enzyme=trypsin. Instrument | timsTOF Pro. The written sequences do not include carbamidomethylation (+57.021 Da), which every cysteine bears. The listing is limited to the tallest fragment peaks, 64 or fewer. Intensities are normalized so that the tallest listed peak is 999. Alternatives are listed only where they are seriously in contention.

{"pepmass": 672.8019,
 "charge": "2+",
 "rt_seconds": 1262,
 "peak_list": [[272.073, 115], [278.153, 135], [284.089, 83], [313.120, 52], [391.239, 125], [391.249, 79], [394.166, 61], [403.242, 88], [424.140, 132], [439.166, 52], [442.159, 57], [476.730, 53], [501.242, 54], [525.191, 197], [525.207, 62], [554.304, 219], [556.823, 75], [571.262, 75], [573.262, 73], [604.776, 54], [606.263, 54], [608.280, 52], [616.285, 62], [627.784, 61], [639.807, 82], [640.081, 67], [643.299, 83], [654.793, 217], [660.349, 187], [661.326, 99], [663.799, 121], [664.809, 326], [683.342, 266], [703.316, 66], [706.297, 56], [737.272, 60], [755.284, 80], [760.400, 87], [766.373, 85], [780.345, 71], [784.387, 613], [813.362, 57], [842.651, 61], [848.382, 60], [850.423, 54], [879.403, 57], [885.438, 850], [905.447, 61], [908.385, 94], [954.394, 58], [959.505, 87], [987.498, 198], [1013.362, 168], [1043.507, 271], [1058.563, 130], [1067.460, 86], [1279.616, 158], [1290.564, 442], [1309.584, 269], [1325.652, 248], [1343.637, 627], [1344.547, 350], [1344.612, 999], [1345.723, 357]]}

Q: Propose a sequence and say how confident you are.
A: EGDGTTTEYIMK (99%)

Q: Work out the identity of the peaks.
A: {"y2": 278.15, "b3-H2O": 284.09, "y3": 391.24, "b5-H2O": 442.16, "y4": 554.30, "y10-NH3++": 571.26, "y11++": 608.28, "prec-H2O++": 663.80, "y5": 683.34, "y6-H2O": 766.37, "y6": 784.39, "y7": 885.44, "y9": 1043.51, "b10": 1067.46}

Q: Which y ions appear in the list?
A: y2, y3, y4, y5, y6, y7, y9 and y11.